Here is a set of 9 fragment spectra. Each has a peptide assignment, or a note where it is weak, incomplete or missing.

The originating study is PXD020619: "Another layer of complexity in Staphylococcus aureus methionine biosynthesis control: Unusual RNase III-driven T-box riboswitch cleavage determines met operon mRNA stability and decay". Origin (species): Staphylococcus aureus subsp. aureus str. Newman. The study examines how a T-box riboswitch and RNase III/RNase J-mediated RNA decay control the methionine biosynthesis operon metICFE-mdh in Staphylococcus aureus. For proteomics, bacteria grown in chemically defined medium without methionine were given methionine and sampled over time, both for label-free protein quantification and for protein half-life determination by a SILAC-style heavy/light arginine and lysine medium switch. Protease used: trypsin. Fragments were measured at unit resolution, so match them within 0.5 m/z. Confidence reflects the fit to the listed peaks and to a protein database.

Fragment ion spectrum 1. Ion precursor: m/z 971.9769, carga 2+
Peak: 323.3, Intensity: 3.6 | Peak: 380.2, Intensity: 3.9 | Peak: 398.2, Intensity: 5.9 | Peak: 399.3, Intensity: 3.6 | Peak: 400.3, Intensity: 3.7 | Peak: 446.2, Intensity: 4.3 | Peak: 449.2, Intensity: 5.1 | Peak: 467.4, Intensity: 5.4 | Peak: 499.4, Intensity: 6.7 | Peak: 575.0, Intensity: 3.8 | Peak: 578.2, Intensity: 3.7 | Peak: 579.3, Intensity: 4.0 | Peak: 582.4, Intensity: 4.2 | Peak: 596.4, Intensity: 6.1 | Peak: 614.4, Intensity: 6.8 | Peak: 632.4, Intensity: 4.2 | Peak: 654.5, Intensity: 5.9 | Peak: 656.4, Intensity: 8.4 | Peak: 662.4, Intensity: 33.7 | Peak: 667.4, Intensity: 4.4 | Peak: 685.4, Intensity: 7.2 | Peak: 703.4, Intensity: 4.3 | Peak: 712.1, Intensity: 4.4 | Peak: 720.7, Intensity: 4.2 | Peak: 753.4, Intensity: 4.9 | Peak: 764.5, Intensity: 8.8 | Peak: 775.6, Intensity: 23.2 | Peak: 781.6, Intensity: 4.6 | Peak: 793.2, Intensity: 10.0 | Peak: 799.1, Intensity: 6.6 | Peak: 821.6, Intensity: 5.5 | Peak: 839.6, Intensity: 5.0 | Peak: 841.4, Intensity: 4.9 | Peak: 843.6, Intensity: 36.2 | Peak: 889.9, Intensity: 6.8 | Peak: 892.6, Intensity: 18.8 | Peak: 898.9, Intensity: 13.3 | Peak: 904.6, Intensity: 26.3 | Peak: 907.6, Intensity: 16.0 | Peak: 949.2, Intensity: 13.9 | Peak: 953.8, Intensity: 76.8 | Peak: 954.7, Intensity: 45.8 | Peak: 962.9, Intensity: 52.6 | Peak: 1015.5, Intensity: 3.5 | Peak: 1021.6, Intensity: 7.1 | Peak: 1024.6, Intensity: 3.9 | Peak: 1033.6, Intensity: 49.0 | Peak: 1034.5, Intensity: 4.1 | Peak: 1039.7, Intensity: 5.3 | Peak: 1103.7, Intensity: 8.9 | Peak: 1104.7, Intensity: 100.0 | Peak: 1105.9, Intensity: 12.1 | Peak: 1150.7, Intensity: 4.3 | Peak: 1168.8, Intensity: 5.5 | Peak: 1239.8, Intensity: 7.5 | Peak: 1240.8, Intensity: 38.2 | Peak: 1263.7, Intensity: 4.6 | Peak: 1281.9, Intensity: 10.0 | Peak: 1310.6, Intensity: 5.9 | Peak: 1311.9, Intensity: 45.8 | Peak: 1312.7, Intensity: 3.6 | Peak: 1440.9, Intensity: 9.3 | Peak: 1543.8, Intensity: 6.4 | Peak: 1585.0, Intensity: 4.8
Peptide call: EQTGSEAK(+8.01)AEEIYVNTR(+10.01)
Probability correct: 0.99
Competing matches: none found
PTMs: a heavy SILAC label on K8 and a heavy SILAC label on R17; Elemental formula: C68[13C]12H129N17[15N]6O32; Bonds covered: 14 of 16; Protein match: L-lactate dehydrogenase 2 (ldh2, A6QK89); Order not fixed by the main ion series: N15-R17
Ion assignments: 1104.7 (y9); 962.9 (parent-H2O++); 1033.6 (y8); 1311.9 (y11); 1240.8 (y10); 843.6 (y15++); 662.4 (y5); 904.6 (y7); 775.6 (y6); 892.6 (b9-H2O); 907.6 (y16++); 1105.9 (y9 isotope); 793.2 (y14++); 1281.9 (b12); 1440.9 (y12); 764.5 (y13++); 656.4 (y11++); 685.4 (b7-H2O); 1021.6 (b10-H2O); 614.4 (b6-H2O); 499.4 (y4); 1543.8 (b14); 398.2 (b4-H2O); 821.6 (b8-H2O); 1039.7 (b10); 839.6 (b8); 1585.0 (y14); 1263.7 (b12-H2O); 1150.7 (b11-H2O); 703.4 (b7); 632.4 (b6); 1034.5 (y8 isotope); 400.3 (y3)

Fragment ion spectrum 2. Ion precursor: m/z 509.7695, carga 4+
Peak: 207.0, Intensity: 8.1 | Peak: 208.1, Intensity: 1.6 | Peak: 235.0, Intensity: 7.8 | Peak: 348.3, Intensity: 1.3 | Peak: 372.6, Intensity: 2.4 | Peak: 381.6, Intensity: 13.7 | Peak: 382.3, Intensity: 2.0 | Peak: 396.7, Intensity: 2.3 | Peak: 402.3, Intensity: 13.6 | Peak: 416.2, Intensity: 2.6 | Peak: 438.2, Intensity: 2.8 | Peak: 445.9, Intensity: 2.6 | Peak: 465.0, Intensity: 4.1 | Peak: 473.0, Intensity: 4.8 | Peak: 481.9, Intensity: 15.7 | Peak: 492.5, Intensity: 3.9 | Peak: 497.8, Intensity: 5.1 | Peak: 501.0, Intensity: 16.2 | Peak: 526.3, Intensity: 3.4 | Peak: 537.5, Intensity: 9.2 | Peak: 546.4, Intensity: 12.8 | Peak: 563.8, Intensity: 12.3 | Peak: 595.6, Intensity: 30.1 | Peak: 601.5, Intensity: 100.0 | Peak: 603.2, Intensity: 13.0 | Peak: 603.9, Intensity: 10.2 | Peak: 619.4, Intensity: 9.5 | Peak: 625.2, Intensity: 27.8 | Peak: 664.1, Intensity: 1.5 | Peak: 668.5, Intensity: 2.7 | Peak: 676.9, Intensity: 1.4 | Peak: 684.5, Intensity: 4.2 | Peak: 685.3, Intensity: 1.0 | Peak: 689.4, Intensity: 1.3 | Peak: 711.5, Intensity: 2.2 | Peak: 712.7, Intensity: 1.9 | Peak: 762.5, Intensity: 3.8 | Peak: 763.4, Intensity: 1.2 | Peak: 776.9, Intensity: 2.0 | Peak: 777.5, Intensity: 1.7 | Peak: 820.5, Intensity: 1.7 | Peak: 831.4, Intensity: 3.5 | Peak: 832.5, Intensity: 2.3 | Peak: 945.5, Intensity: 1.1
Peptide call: YALK(+8.01)EAFNESIPHTIER(+10.01)
Probability correct: 0.50
Competing matches: YALK(+8.01)EAFNESIPHTLER(+10.01), 0.50
Ion assignments, taking the likeliest candidate: 601.5 (y15+++); 625.2 (y16+++); 481.9 (y8++); 381.6 (y6++); 603.2 (y10++); 546.4 (y9++); 563.8 (y14+++); 537.5 (b14+++ or y9-H2O++); 207.0 (a2); 235.0 (b2); 684.5 (b6); 762.5 (y6); 831.4 (b7); 438.2 (y7++); 416.2 (b7++); 832.5 (b7 isotope); 776.9 (y13++); 763.4 (y6 isotope); 685.3 (b6 isotope)

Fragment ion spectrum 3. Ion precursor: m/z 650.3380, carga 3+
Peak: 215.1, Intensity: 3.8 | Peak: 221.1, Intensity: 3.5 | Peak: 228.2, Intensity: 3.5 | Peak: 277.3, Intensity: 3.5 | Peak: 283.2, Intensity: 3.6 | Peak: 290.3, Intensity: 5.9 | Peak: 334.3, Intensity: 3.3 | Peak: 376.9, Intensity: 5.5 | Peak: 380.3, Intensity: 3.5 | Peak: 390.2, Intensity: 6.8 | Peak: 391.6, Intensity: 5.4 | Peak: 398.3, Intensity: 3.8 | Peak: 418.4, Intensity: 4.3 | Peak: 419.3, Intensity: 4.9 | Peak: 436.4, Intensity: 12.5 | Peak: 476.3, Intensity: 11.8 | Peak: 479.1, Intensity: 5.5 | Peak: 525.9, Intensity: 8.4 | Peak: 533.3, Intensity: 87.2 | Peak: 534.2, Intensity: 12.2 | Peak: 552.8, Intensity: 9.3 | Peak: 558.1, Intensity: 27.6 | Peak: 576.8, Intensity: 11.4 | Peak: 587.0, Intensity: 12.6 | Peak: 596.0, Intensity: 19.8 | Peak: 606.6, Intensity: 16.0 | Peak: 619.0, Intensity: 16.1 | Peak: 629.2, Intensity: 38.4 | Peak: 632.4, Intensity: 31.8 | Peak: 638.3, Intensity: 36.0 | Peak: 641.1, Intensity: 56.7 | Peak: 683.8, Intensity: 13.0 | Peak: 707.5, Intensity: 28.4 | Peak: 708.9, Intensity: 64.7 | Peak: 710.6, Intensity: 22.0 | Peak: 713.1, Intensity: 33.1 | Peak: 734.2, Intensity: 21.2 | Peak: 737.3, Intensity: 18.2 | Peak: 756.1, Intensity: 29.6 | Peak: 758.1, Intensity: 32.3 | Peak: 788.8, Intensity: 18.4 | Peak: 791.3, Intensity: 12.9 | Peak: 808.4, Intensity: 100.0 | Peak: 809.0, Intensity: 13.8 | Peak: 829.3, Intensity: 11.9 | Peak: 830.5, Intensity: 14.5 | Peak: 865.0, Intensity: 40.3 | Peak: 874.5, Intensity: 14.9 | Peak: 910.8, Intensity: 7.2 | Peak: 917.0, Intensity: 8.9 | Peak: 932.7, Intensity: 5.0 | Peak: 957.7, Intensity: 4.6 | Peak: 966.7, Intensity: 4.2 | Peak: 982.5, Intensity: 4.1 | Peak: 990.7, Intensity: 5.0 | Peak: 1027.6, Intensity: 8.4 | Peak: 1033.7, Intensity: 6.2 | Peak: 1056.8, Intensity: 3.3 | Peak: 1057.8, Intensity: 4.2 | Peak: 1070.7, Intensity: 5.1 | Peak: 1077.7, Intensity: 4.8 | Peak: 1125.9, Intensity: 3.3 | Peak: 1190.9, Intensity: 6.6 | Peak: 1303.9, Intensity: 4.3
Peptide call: not identified

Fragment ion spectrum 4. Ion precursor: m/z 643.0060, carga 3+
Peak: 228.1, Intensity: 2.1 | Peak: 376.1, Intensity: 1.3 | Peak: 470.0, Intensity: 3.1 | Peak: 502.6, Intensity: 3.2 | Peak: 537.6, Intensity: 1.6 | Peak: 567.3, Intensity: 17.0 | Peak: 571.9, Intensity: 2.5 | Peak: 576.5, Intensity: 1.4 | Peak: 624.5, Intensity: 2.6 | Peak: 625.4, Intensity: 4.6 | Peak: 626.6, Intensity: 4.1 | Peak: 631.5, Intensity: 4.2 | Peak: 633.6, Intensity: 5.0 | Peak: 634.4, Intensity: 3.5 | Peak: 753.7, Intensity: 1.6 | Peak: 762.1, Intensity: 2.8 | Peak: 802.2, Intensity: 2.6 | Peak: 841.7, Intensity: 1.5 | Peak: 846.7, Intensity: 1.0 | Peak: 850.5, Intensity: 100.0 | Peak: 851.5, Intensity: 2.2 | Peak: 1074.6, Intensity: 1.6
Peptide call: VQPPHYVDK(+8.01)NDPFVQK(+8.01)
Probability correct: 0.85
Competing matches: none found
PTMs: a heavy SILAC label on K9 and a heavy SILAC label on K16; Elemental formula: C76[13C]12H131N19[15N]4O25; Bonds covered: 2 of 15; Protein match: Putative dipeptidase SAV1751 (SAV1751, Q7A2R1); Order not fixed by the main ion series: V1-Q2, P4-K16
Ion assignments: 850.5 (y14++); 567.3 (y14+++); 802.2 (y13++); 228.1 (b2)

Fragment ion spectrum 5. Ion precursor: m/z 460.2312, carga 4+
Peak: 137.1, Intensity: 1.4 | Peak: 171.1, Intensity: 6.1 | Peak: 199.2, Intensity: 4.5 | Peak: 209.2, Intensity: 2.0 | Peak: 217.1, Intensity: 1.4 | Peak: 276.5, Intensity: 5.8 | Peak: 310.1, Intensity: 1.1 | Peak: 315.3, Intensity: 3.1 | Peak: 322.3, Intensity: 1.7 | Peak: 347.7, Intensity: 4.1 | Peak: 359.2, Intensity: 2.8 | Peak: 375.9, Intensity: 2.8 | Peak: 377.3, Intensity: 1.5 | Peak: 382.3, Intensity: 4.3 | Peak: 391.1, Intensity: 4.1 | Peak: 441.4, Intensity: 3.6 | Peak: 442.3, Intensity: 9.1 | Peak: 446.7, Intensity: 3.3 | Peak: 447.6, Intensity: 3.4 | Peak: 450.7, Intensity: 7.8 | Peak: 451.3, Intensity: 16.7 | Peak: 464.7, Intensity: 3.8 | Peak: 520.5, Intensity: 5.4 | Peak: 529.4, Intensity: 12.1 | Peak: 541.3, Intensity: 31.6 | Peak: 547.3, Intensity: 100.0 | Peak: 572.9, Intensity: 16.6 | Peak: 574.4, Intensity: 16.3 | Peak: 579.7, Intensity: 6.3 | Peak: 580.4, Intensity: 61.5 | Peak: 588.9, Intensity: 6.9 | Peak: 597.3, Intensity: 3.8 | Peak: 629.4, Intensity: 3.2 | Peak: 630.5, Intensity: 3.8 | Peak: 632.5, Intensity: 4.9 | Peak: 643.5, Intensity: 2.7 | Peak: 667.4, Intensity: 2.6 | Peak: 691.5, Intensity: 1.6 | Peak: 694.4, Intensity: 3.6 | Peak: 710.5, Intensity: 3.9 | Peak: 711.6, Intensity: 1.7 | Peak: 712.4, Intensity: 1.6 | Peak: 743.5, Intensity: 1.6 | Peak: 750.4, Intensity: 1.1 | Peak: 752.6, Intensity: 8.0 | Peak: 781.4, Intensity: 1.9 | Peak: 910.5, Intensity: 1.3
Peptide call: VVK(+8.01)DEDSEFNDGK(+8.01)FGK(+8.01)
Probability correct: 0.99
Competing matches: none found
PTMs: a heavy SILAC label on K3, a heavy SILAC label on K13 and a heavy SILAC label on K16; Elemental formula: C61[13C]18H120N14[15N]6O29; Bonds covered: 4 of 15; Protein match: ATP-dependent zinc metalloprotease FtsH (ftsH, A0A0H3KEJ6); Order not fixed by the main ion series: V1-K3, S7-K16
Ion assignments: 572.9 (y10++); 529.4 (y9++ or b9++); 752.6 (y13++); 450.7 (b4); 579.7 (b5)

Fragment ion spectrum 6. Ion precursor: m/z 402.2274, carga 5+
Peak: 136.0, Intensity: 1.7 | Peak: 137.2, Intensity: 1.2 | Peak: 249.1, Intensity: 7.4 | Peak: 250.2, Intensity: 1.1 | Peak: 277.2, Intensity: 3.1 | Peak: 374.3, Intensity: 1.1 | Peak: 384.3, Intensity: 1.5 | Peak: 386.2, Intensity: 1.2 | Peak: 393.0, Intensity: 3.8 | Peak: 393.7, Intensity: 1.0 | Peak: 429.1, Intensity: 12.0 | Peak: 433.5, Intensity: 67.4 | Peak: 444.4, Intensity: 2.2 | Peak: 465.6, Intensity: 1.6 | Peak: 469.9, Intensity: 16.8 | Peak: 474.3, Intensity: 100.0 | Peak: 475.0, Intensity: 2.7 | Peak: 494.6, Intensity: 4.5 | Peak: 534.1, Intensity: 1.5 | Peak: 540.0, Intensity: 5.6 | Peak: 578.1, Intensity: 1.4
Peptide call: IYIK(+8.01)DENVHTNANVK(+8.01)PK(+8.01)
Probability correct: 0.60
Competing matches: none found
Ion assignments: 469.9 (b12+++); 249.1 (a2); 540.0 (y14+++); 277.2 (b2); 444.4 (y8++)

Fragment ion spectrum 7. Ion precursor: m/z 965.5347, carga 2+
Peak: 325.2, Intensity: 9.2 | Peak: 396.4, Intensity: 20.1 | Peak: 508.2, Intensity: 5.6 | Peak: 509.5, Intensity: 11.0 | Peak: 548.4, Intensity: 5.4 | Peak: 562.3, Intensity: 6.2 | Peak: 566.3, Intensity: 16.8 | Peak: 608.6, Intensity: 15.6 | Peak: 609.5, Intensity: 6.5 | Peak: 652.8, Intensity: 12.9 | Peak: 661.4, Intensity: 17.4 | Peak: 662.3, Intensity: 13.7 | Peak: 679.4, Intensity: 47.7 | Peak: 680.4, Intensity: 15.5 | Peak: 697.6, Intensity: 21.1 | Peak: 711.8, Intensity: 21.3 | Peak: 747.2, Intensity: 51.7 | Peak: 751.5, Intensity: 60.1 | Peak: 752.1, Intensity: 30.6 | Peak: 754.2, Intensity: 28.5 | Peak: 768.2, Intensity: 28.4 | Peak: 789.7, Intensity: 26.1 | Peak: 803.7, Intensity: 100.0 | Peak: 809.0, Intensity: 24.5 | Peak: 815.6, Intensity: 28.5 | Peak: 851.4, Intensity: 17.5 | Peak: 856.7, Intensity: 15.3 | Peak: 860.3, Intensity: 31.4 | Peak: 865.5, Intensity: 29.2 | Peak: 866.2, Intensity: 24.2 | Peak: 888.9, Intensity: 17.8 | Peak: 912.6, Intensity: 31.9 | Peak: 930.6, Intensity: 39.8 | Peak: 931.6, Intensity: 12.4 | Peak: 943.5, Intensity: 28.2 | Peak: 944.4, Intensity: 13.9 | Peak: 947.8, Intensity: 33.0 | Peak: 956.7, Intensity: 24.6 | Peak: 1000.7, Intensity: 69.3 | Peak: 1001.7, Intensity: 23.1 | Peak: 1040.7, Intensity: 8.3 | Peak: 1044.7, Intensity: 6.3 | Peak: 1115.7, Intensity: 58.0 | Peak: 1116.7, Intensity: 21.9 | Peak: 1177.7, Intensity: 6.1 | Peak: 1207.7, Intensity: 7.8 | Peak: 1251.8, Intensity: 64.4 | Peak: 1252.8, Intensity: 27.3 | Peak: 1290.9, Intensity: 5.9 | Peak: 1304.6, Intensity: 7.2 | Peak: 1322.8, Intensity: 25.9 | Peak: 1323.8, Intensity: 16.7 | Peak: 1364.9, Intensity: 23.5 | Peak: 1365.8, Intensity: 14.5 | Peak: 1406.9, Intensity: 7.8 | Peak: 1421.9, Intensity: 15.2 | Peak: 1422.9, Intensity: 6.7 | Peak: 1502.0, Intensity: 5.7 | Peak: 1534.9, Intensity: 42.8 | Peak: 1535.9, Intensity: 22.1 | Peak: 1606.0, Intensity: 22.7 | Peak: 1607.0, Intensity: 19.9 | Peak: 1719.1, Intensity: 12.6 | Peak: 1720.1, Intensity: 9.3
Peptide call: TVLDHLK(+8.01)DGGYDVIAIGK(+8.01)
Probability correct: 0.99
Competing matches: none found
PTMs: a heavy SILAC label on K7 and a heavy SILAC label on K18; Elemental formula: C74[13C]12H140N18[15N]4O27; Bonds covered: 14 of 17; Protein match: Phosphopentomutase (deoB, A6QDC3); Order not fixed by the main ion series: T1-L3, G17-K18
Ion assignments: 803.7 (b15++); 1000.7 (y10); 1251.8 (y12); 751.5 (y14++); 1115.7 (y11); 679.4 (b6); 1534.9 (b14); 930.6 (b8); 912.6 (b8-H2O); 860.3 (b16++); 815.6 (b7); 768.2 (b14++); 943.5 (y9); 1252.8 (y12 isotope); 1322.8 (b12); 956.7 (parent-H2O++); 809.0 (y15++); 1364.9 (y13); 1001.7 (y10 isotope); 1606.0 (b15); 1535.9 (b14 isotope); 1116.7 (y11 isotope); 396.4 (y4); 1607.0 (b15 isotope); 661.4 (b6-H2O); 566.3 (b5); 1323.8 (b12 isotope); 608.6 (y6); 680.4 (b6 isotope); 856.7 (y16-H2O++); 1421.9 (b13); 1365.8 (y13 isotope); 944.4 (y9 isotope); 1719.1 (b16); 931.6 (b8 isotope); 509.5 (y5); 1720.1 (b16 isotope); 325.2 (y3); 1207.7 (b11); 1304.6 (b12-H2O); 1422.9 (b13 isotope); 609.5 (y6 isotope); 1044.7 (b10); 1502.0 (y14); 548.4 (b5-H2O)

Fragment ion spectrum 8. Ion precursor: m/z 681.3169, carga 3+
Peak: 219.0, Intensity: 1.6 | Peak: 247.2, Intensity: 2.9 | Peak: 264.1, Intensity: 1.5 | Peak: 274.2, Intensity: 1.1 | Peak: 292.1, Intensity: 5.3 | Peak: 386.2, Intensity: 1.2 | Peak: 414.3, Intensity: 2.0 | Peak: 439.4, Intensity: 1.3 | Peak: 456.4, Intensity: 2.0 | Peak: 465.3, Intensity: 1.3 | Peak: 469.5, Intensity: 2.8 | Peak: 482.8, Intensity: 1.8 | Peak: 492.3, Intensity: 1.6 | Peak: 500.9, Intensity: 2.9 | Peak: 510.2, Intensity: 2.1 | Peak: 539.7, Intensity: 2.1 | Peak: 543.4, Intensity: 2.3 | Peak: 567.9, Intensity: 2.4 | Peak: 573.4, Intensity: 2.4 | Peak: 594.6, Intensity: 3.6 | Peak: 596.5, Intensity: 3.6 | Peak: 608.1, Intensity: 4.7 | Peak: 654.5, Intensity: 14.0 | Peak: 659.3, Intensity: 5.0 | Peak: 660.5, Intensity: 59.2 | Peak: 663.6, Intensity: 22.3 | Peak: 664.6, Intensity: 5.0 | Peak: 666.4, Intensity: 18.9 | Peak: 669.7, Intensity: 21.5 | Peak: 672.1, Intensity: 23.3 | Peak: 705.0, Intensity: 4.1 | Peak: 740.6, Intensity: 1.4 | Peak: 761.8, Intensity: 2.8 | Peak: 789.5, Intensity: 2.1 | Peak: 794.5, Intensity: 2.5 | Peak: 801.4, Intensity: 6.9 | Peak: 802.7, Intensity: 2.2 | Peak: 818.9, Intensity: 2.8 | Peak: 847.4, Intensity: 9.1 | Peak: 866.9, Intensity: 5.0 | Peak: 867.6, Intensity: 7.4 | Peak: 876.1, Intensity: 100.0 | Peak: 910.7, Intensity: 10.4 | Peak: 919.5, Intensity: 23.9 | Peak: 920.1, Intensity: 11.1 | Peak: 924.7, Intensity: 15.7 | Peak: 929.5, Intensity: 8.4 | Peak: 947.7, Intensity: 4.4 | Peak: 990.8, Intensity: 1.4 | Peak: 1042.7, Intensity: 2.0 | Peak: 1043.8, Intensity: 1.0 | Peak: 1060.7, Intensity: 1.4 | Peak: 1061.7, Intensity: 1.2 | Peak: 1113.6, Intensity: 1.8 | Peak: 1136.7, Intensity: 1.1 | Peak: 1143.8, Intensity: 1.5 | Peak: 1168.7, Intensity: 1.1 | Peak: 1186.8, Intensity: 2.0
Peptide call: (+57.02)-FSGGNNAGHTIQFGGETYK
Probability correct: 0.70
Competing matches: none found
Ion assignments: 876.1 (y17++); 660.5 (y12-H2O++); 919.5 (y18++); 669.7 (y12++); 654.5 (y6); 910.7 (y18-H2O++); 847.4 (y16++); 929.5 (y8); 801.4 (y7); 292.1 (b2); 705.0 (y13++); 500.9 (b10++); 818.9 (y15++); 761.8 (y14++); 1113.6 (b11)

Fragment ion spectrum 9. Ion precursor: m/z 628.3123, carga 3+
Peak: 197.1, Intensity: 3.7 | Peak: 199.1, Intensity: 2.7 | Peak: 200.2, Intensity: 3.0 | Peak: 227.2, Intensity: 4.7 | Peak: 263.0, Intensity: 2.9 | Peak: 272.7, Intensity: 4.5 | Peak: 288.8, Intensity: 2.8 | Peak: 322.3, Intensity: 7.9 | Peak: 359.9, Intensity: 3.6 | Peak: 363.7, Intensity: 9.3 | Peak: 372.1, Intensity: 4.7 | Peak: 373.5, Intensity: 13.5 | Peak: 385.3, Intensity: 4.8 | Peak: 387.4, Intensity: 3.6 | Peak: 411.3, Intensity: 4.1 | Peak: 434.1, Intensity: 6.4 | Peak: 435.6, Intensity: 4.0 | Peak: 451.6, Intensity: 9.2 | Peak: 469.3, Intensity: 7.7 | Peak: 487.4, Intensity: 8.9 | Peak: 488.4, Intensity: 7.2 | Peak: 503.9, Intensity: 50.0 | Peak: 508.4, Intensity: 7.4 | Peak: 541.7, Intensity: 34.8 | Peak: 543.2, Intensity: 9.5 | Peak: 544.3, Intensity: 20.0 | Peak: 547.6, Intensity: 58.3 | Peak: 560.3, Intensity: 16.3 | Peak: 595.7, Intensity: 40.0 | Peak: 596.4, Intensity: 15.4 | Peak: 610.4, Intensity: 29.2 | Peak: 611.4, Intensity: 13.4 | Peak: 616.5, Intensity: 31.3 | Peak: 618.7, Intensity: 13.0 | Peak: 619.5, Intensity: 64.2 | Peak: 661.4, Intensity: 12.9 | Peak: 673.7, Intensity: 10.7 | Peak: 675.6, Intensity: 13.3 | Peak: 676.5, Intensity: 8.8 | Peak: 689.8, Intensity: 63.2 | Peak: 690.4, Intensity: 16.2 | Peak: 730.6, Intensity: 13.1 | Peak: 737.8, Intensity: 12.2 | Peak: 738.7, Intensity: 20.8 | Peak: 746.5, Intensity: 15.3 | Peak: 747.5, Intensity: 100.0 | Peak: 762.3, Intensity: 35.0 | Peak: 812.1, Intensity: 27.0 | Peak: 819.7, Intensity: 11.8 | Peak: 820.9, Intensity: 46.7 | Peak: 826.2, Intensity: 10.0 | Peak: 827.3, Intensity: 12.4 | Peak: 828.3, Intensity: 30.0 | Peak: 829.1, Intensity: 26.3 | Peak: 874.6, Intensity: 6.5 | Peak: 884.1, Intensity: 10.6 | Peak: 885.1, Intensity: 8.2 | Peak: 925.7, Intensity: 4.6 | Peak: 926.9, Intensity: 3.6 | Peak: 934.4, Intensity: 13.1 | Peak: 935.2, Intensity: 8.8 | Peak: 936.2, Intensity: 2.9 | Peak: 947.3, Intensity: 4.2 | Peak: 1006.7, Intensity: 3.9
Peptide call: ELFDGMAIPTSEDWK(+8.01)K(+8.01)
Probability correct: 0.90
Competing matches: none found
PTMs: a heavy SILAC label on K15 and a heavy SILAC label on K16; Elemental formula: C72[13C]12H127N15[15N]4O27S; Bonds covered: 7 of 15; Protein match: Ribonucleoside-diphosphate reductase (nrdE, A0A0H3KF30); Order not fixed by the main ion series: E1-L2, P9-K16
Ion assignments: 747.5 (y13++); 689.8 (y12++); 547.6 (y14+++); 503.9 (y8++); 820.9 (y14++); 595.7 (y10++); 812.1 (y14-H2O++); 544.3 (b5-H2O); 560.3 (y9++); 746.5 (b7-H2O); 661.4 (y11++); 372.1 (b3-H2O); 1006.7 (y8)